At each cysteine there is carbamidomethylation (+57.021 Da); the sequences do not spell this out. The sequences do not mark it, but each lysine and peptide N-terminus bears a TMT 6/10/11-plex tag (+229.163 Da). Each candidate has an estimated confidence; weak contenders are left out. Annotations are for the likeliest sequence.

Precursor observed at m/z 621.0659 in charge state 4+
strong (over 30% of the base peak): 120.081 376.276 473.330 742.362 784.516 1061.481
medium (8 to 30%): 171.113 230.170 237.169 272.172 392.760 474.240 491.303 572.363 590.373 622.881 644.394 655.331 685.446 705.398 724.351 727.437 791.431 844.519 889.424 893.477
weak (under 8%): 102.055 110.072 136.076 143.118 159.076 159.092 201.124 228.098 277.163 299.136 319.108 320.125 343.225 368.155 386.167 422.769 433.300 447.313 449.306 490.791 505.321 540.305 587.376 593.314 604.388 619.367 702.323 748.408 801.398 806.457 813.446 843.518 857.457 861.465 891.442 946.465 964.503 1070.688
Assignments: y1 +K = 376.276, y2 +P = 473.330, y2^2 = 237.169, y3 +N = 587.376, y4 +G = 644.394, y5 +M[+15.9949] = 791.431, b2 +YF = 540.305, b3 +D = 655.331, b4 +S = 742.362, b5 +F = 889.424, b6 +G = 946.465, b7 +D = 1061.481, y5-CH4SO = 727.437, b4-H2O = 724.351, internal-SA = 159.076, internal-LS = 201.124, internal-M[+15.9949]GN = 319.108, internal-FGD = 320.125, F immonium = 120.081, Y immonium = 136.076, tag ion = 230.170
Rank 1: YFDSFGDLSSASAIM[+15.9949]GNPK - almost certain, 99%
Molecular formula: C105[13C]8H171N23[15N]2O35S
Calculated monoisotopic mass: 2480.2299 Da
Mass error: +1.8 ppm
Cleavages seen: 11 of 18
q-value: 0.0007

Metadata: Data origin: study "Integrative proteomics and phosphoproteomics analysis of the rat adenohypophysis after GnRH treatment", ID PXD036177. Sample origin: Rattus norvegicus. Sample details: material: adenohypophysis; multiplexed conditions: negative control and GnRH (gonadorelin) treated. Digest: trypsin. Tandem mass spectra were obtained on Q Exactive HF by means of HCD fragmentation.